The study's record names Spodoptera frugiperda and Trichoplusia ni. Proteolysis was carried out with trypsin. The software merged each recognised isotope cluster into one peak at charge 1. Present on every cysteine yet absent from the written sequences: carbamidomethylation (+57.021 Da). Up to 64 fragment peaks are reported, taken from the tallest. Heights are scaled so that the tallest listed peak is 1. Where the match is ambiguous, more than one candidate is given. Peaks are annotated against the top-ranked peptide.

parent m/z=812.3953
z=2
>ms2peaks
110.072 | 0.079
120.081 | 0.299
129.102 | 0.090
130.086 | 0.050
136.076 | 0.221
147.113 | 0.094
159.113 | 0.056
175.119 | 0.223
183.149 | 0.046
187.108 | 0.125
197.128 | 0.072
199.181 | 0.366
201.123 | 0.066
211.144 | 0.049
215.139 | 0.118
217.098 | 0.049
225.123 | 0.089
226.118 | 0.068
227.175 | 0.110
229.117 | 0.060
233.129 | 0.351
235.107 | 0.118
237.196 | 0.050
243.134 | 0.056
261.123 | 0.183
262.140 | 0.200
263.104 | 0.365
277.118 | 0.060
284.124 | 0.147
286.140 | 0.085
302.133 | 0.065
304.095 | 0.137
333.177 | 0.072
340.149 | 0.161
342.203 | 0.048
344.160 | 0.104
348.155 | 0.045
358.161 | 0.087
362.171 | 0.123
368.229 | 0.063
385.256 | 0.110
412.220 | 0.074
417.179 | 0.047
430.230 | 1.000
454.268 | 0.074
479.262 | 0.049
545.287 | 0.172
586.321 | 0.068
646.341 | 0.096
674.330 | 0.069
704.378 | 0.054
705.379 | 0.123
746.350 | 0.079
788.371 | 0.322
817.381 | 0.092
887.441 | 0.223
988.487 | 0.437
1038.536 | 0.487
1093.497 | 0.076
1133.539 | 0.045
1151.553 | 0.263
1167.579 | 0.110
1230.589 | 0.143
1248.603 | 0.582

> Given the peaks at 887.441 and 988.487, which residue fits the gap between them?
A difference of 101.046 is observed; it matches threonine (T), residue mass 101.048.

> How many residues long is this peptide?
13 residues in total.

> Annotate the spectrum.
120.081 imm(F), 136.076 imm(Y), 175.119 y1, 235.107 a2, 263.104 b2, 344.160 int PYT-H2O, 362.171 int PYT, 368.229 y3-NH3, 385.256 y3, 545.287 y4, 674.330 y5, 788.371 y6, 887.441 y7, 988.487 y8, 1133.539 y9-H2O, 1151.553 y9, 1230.589 y10-H2O, 1248.603 y10

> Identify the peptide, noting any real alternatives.
FDLPYTVNECPIR 0.99